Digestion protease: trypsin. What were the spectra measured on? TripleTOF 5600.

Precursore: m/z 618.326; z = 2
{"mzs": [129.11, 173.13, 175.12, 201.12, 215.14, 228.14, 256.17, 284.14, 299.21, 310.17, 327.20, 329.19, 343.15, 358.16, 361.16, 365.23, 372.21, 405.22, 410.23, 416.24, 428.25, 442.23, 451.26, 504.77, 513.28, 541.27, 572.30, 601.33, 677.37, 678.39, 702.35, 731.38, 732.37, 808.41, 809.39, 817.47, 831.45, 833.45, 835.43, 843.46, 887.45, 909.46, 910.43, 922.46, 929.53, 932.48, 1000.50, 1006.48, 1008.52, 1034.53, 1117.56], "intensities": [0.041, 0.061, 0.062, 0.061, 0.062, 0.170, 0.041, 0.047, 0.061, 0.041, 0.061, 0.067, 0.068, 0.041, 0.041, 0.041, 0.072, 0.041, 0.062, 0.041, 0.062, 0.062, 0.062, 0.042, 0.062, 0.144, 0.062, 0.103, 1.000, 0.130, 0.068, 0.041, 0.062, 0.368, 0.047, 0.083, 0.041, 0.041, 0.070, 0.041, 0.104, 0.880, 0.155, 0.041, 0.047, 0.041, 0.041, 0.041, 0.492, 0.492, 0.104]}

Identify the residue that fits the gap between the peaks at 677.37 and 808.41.
The gap comes to 131.04. The residue that fits is methionine (M), residue mass 131.04.

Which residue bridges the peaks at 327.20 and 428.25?
The observed gap, 101.05, agrees with the residue mass of threonine (T), 101.05.

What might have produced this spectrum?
{"AGVVTMPEYLR": "confident, 99%"}

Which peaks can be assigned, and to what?
175.12 [y1], 228.14 [b3], 256.17 [internal-GVV], 299.21 [a4], 327.20 [b4], 410.23 [b5-H2O], 428.25 [b5], 451.26 [y3], 504.77 [y8++], 677.37 [y5], 808.41 [y6], 909.46 [y7], 1008.52 [y8]

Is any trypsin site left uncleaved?
No.